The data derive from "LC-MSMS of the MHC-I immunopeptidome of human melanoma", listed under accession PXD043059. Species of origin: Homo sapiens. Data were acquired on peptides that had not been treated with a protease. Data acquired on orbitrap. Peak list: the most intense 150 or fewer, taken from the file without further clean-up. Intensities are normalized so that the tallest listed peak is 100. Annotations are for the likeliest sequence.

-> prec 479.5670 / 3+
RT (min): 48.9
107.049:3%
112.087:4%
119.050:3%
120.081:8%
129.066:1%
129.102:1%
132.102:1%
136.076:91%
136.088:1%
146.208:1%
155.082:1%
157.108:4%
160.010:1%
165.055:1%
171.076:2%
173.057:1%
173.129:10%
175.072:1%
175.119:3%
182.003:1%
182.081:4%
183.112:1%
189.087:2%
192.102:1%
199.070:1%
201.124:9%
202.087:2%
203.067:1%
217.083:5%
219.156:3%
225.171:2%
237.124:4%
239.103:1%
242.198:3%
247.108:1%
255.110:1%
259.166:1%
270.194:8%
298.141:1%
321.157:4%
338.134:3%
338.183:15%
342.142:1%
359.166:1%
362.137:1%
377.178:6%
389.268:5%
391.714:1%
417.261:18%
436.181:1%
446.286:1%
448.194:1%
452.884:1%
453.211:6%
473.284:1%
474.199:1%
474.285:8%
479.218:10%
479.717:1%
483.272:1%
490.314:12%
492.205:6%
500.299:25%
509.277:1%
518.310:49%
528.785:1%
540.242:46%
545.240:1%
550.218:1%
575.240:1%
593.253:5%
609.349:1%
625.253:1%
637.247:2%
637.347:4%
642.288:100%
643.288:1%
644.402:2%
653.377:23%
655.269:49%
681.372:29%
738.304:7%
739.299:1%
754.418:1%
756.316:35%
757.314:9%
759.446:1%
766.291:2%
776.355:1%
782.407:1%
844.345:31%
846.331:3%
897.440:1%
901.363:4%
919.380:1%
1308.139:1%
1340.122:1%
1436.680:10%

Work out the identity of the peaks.
182.081 y1+ +Y; 338.183 y2+ +R; 453.211 y3+ +D; 540.242 y4+ +S; 655.269 y5+ +D; 756.316 y6+ +T; 919.380 y7+ +Y; 270.194 b2+ +RI; 417.261 b3+ +F; 518.310 b4+ +T; 681.372 b5+ +Y; 391.714 b6++ +T; 897.440 b7+ +D; 321.157 y2-NH3+; 436.181 y3-NH3+; 738.304 y6-H2O+; 901.363 y7-H2O+; 500.299 b4-H2O+; 242.198 a2+; 389.268 a3+; 490.314 a4+; 653.377 a5+; 1436.680 precursor+; 175.072 int(DS-CO); 189.087 int(TD-CO); 199.070 int(TD-H2O); 203.067 int(DS); 217.083 int(TD); 359.166 int(SDR); 112.087 imm(R-NH3); 120.081 imm(F); 136.076 imm(Y); 757.314 y6+ 13C

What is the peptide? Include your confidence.
RIFTYTDSDRY (99%)

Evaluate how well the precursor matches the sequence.
We calculate m/z 479.5650, so the error is +4.2 ppm.

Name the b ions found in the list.
b2, b3, b4, b5, b6 and b7.

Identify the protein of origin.
Tectonic-like complex member MKS1 (MKS1, Q9NXB0), residues 124 to 134.

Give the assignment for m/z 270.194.
m/z 270.194 is labelled b2+, which refers to the first 2 residues (RI), charge 1+.